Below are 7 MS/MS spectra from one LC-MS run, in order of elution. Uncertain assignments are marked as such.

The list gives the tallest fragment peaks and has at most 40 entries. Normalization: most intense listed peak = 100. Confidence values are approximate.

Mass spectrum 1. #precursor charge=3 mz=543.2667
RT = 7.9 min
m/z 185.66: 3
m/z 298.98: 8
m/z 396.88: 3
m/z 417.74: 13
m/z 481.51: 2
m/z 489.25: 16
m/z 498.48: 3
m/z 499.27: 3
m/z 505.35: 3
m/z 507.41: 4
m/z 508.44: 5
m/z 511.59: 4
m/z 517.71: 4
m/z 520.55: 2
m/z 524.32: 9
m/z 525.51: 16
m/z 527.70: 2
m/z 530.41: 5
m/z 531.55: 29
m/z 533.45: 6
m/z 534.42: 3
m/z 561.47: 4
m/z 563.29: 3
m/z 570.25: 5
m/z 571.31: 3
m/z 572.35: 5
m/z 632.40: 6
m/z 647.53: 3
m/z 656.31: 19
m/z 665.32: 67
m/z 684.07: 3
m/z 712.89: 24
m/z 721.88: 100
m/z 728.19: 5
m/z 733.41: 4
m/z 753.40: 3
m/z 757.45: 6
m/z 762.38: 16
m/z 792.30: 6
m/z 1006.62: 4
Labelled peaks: y4 at 489.25, y5 +E[Methyl] at 632.40, y6 +T at 733.41, y9 +TGD at 1006.62, y10 2+ +H at 572.35, y11 2+ +W at 665.32, y12 2+ +L at 721.88, y13 2+ +A at 757.45, b10 2+ at 570.25, y11-H2O 2+ at 656.31, y12-H2O 2+ at 712.89, b7-H2O at 762.38
Peptide: NALWHTGDTE[Methyl]SQVR 0.90
Molecular formula: C69H106N22O24; Calculated mass: 1626.7750 Da

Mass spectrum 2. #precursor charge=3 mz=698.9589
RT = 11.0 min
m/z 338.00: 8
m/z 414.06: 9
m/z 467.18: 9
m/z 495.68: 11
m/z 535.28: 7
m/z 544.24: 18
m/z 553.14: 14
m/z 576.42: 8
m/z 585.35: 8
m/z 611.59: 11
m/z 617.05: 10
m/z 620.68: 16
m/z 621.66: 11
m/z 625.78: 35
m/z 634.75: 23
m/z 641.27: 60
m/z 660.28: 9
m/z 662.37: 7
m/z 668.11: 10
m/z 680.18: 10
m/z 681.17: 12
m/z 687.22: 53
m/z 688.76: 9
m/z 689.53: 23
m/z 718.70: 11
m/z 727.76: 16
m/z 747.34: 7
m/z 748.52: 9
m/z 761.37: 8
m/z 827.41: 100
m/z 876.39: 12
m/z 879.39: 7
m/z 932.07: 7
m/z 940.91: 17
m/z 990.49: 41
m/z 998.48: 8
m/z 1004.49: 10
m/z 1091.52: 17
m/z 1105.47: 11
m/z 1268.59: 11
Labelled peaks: y3 +EYR at 467.18, y4 +C[Propionamide] at 641.27, y5 +W at 827.41, y6 +Y at 990.49, y6 2+ at 495.68, y7 +T at 1091.52, y9 2+ +DQ at 668.11, y13 2+ at 940.91, y14 2+ +D at 998.48, b5 at 660.28, b6 +T at 761.37, b7 +D at 876.39, b8 +Q at 1004.49, b9 +T at 1105.47, b9 2+ at 553.14, b10 +Y at 1268.59, b10 2+ at 634.75, b11 2+ +W at 727.76, b13 2+ +C[Propionamide]E at 879.39, y13-H2O 2+ at 932.07, b9-H2O 2+ at 544.24, b10-H2O 2+ at 625.78, y10 2+ or b11-H2O 2+ at 718.70
Peptide: VDC[Propionamide]RN[Deamidated]TDQTYWC[Propionamide]EYR 0.80; else VDC[Propionamide]R[Deamidated]NTDQTYWC[Propionamide]EYR 0.05
The fragments leave the site open.

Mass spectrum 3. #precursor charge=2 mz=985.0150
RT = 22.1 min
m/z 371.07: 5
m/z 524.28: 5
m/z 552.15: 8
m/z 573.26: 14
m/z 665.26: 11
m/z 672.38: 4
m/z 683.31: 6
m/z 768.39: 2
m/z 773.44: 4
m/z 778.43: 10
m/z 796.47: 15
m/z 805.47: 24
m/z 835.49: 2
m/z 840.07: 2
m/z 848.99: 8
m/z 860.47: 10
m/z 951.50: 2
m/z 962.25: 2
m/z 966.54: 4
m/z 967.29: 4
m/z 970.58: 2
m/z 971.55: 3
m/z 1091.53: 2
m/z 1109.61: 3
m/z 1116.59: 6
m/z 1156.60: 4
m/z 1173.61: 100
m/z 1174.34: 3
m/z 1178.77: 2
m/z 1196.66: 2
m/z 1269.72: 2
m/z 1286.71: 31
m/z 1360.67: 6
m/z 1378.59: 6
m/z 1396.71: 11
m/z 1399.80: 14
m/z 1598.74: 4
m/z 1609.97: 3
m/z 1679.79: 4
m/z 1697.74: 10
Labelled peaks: y5 at 573.26, y6 +V at 672.38, y7 +T at 773.44, y8 +S at 860.47, y10 +QQ at 1116.59, y11 +G at 1173.61, y12 +I at 1286.71, y13 +L at 1399.80, y15 +PL at 1609.97, y15 2+ at 805.47, y16 2+ +S at 848.99, b6 at 683.31, b7 +I at 796.47, b10 +GQQ at 1109.61, b11 +S at 1196.66, b13 +TV at 1396.71, b15 +SD at 1598.74, b16 +V at 1697.74, y9-H2O at 970.58, y9-NH3 at 971.55, y11-NH3 at 1156.60, b5-H2O at 552.15, b6-H2O at 665.26, b7-H2O at 778.43, b8-H2O at 835.49, b10-H2O at 1091.53, b16-H2O at 1679.79
Peptide: E[Methyl]ESPLLIGQQSTVSDVPR 0.45; else EE[Methyl]SPLLIGQQSTVSDVPR 0.45
The fragments leave the site open.

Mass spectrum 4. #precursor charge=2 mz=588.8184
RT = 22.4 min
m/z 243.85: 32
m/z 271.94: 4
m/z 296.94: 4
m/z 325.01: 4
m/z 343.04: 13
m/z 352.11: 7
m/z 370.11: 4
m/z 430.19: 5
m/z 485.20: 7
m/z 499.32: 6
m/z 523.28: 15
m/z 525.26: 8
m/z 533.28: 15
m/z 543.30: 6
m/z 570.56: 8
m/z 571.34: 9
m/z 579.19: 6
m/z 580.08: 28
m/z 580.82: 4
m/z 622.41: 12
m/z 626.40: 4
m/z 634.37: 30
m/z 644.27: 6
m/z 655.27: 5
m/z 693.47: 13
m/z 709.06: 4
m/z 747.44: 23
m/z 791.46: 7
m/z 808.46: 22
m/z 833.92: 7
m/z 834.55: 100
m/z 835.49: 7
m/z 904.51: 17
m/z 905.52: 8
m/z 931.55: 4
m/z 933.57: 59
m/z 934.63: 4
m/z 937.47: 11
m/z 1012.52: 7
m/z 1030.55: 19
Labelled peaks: y4 at 533.28, y5 +T at 634.37, y6 +L at 747.44, y7 +S at 834.55, y8 +V at 933.57, b3 +N[Deamidated]QV at 343.04, b4 +S at 430.19, b5 +L at 543.30, b6 +T at 644.27, b8 +C[Propionamide]L at 931.55, b9 +V at 1030.55, b3-H2O at 325.01, b5-H2O at 525.26, b6-H2O at 626.40, b9-H2O at 1012.52, prec-H2O 2+ at 580.08, y7 isotope at 835.49, y8 isotope at 934.63
Peptide: N[Deamidated]QVSLTC[Propionamide]LVK 0.80; else NQ[Deamidated]VSLTC[Propionamide]LVK 0.20
The fragments leave the site open.

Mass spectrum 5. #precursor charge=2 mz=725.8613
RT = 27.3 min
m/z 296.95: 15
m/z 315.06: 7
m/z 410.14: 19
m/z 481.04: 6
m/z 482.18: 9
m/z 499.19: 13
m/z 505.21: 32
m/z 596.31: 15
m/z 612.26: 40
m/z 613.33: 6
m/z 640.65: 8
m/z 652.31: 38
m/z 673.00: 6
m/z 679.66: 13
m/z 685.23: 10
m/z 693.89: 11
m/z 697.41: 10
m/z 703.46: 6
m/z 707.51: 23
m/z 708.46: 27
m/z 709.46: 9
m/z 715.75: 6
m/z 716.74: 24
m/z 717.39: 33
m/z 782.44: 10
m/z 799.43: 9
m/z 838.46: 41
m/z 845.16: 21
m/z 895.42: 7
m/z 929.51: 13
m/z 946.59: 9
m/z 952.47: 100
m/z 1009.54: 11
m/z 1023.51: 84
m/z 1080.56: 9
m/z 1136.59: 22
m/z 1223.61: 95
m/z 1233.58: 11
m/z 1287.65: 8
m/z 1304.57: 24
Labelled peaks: y4 at 505.21, y5 +M[Oxidation] at 652.31, y6 +W at 838.46, y7 +N at 952.47, y8 +A at 1023.51, y9 +L at 1136.59, y10 +S at 1223.61, y10 2+ at 612.26, b3 +[Carbamidomethyl]-GIS at 315.06, b5 +LA at 499.19, b6 +N at 613.33, b7 +W at 799.43, b8 +M[Oxidation] at 946.59, b10 +C[Propionamide]L at 1233.58, b11 +A at 1304.57, b4-H2O at 410.14, b6-NH3 at 596.31, b7-NH3 at 782.44, b8-NH3 at 929.51, b11-NH3 at 1287.65, prec-H2O 2+ at 716.74
Peptide: [Carbamidomethyl]-GISLANWM[Oxidation]C[Propionamide]LAK 0.25

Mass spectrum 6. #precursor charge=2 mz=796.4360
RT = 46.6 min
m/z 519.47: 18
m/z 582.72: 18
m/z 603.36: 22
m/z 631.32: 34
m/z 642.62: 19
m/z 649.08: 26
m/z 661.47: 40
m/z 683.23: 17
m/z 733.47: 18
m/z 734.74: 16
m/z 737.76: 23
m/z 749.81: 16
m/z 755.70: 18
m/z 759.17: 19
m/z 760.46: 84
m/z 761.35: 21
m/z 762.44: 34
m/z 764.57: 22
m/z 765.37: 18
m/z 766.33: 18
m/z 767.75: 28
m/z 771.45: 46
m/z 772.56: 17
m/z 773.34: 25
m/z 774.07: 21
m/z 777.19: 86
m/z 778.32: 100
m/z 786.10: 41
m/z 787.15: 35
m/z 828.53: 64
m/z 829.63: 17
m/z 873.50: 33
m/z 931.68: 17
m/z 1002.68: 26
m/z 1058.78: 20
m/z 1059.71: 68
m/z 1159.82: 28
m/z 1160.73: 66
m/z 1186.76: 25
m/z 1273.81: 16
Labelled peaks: y5 at 519.47, y7 +AA at 661.47, y8 +V at 760.46, y9 +I at 873.50, y10 +Q[Deamidated] at 1002.68, y11 +G at 1059.71, y12 +T at 1160.73, y13 +L at 1273.81, b10 at 931.68, b13 +AAL at 1186.76, y16-H2O 2+ at 759.17, y8 isotope at 761.35
Peptide: GFGGLTGQ[Deamidated]IVAALSTAK 0.98
Molecular formula: C71H118N18O23; Calculated mass: 1590.8617 Da

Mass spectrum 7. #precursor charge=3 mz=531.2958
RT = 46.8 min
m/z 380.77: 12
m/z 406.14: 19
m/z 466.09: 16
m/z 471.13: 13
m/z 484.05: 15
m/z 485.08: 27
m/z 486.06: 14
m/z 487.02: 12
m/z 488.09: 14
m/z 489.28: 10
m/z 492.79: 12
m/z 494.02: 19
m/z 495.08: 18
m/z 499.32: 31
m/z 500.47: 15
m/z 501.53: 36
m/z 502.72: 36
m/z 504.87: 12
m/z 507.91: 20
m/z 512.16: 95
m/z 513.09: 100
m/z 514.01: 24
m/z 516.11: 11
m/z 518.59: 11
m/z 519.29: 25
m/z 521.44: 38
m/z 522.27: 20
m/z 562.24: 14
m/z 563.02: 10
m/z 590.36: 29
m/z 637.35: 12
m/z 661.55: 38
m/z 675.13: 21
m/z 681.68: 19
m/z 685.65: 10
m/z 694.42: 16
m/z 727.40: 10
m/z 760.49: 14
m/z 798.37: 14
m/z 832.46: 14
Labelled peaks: y4 at 406.14, y5 +L at 519.29, y7 +AA at 661.55, y8 +V at 760.49, y8 2+ at 380.77, y15 2+ at 694.42, b9 at 832.46, b11-H2O 2+ or y10-H2O 2+ at 492.79, y10 2+ or b11 2+ at 501.53, y6 or b7 at 590.36, y13 2+ or b14 2+ at 637.35
Peptide: GFGGLTGQ[Deamidated]IVAALSTAK 0.70

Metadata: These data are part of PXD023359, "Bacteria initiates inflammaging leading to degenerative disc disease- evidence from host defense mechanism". The sample was sourced from Homo sapiens. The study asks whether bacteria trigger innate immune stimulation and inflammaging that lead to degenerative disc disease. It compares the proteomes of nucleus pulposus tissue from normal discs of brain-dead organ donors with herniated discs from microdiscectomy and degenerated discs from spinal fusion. Experimental condition: clinical group: normal disc. The digest was prepared with trypsin. Recorded with CID fragmentation (instrument: LTQ Orbitrap Velos). Low-resolution MS/MS; allow 0.5 m/z on fragment masses.